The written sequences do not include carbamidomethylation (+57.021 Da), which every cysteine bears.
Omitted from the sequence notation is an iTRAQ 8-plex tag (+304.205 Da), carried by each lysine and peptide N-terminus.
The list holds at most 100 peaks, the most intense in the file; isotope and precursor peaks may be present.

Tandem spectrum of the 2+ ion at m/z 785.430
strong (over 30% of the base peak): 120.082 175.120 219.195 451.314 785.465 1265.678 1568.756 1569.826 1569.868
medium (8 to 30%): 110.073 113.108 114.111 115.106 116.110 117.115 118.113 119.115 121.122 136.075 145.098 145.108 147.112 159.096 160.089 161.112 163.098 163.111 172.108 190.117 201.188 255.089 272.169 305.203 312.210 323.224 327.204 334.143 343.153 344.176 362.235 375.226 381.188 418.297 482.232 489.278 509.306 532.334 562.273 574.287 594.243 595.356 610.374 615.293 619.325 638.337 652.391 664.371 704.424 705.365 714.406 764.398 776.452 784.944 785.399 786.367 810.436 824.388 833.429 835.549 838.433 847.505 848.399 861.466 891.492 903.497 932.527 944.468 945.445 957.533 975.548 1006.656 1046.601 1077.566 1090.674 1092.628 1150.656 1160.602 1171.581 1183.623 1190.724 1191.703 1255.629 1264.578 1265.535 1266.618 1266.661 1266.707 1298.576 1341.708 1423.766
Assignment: GFEATFEVLPR - 90%
Modifications: only the fixed ones; Calculated mass: 1568.8505 Da; Backbone bonds with an ion: 6 of 10; Precursor neutral mass: 1568.845 Da; Order not fixed by the main ion series: A4-T5, F6-L9
Ions assigned:
1569.868: parent+
175.120: y(1)+
119.115: reporter ion
114.111: reporter ion
117.115: reporter ion
115.106: reporter ion
113.108: reporter ion
272.169: y(2)+
116.110: reporter ion
509.306: b(2)+
121.122: reporter ion
118.113: reporter ion
638.337: b(3)+
810.436: b(5)+
932.527: y(8)+
362.235: b(1)+
595.356: y(5)-H2O+

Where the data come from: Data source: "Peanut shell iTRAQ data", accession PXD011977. The sample was taken from Arachis hypogaea. enzyme=trypsin. Measurements were performed with TripleTOF 5600 as the instrument.